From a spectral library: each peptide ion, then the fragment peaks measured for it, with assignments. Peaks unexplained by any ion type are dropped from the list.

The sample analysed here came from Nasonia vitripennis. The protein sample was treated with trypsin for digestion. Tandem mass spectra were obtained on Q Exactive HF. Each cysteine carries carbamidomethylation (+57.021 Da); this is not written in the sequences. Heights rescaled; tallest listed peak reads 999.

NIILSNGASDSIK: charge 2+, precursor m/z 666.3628
(129.102; 345) "y(1)-H2O"|(130.086; 58) "y(1)-NH3"|
(147.113; 117) "y(1)"|(173.128; 405) "int(LS-CO)"|
(183.113; 87) "int(LS-H2O)"|(199.181; 120) "int(II-CO)"|
(200.139; 999) "a(2)"|(201.123; 155) "int(LS)"|
(227.175; 76) "int(II)"|(228.134; 692) "b(2)"|
(341.218; 336) "b(3)"|(347.228; 69) "y(3)"|
(549.288; 80) "y(5)"|(620.328; 50) "y(6)"|
(677.346; 94) "y(7)"|(791.390; 132) "y(8)"|
(861.390; 43) "y(9)-NH3"|(878.421; 439) "y(9)"|
(973.492; 53) "y(10)-H2O"|(991.504; 443) "y(10)"|
(1104.587; 372) "y(11)"
Certainty: 0.99